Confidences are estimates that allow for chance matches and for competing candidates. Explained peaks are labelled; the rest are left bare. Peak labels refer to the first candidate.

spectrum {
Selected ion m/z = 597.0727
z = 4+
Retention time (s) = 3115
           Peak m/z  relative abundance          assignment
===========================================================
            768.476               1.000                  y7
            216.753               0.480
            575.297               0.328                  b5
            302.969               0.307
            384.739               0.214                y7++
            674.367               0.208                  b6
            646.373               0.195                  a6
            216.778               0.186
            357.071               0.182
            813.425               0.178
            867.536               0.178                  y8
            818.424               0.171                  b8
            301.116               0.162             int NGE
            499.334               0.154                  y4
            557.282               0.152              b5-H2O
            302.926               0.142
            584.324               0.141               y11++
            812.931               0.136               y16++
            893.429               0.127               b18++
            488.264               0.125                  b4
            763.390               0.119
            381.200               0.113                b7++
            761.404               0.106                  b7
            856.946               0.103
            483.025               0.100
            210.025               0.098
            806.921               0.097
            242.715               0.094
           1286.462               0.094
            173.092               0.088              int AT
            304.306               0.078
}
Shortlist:
- RSLMSVSGAETVNGEVPATPVKR [90%]
Formula: C100H173N31O34S
Calculated monoisotopic mass: 2384.2482 Da
Backbone bonds with an ion: 10 of 22
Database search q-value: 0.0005
Protein match: RELT-like protein 1 (RELL1, Q8IUW5)

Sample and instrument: Material from Homo sapiens was analysed. Experimental condition: strain: HEK293; material: cells; extract: FLAG immunoprecipitation. Proteins were digested with trypsin. The instrument was Q Exactive HF, and the fragmentation method was HCD.